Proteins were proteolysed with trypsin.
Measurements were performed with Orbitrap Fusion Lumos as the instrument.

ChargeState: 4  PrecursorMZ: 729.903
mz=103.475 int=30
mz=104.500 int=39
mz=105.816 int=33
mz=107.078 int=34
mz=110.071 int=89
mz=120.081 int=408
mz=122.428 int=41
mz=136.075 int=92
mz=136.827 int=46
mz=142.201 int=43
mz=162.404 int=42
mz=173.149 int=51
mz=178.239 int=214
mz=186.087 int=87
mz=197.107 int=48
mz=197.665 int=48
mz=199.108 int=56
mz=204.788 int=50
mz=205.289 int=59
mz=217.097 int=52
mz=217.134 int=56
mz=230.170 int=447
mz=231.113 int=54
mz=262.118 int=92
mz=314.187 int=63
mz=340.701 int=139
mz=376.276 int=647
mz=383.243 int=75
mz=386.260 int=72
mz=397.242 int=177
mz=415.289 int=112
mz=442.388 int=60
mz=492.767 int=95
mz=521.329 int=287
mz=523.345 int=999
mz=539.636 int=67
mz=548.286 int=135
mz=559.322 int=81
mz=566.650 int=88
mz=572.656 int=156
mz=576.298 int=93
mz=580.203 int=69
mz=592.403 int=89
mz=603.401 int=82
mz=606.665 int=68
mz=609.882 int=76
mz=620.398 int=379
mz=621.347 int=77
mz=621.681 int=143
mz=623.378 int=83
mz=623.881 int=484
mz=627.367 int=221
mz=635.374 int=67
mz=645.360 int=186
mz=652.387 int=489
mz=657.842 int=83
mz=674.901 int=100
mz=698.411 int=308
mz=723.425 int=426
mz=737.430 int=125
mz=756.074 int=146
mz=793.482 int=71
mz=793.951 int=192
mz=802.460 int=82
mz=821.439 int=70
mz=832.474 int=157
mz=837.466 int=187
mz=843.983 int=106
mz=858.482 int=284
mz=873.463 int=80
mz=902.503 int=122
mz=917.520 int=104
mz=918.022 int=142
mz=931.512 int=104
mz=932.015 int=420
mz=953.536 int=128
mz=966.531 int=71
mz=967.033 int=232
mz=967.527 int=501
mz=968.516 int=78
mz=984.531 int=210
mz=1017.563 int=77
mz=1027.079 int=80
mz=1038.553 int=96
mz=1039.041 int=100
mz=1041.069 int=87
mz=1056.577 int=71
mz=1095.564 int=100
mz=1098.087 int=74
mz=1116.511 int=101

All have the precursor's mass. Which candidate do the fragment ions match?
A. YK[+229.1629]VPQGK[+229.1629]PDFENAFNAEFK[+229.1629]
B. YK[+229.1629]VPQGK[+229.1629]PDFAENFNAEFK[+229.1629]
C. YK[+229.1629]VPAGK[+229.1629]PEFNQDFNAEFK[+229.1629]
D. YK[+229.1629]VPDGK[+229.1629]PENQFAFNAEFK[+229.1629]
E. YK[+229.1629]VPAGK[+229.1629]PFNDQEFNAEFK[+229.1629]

D: YK[+229.1629]VPDGK[+229.1629]PENQFAFNAEFK[+229.1629].

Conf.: confident, 99%
Peak identities:
376.276: y1
523.345: y2
652.387: y3
723.425: y4
837.466: y5
984.531: y6
492.767: y6²⁺
521.329: b2
620.398: b3
832.474: b5
623.881: b7²⁺
793.951: b10²⁺
931.512: b12²⁺
621.347: b12³⁺
967.033: b13²⁺
966.531: y6-H2O
1038.553: y7-NH3
592.403: a3
186.087: int. NA
262.118: int. FN
415.289: int. GK[+229.1629]
627.367: int. PDGK[+229.1629]
120.081: immonium F
136.075: immonium Y
230.170: intact tag
621.681: b12³⁺ 13C
967.527: b13²⁺ 13C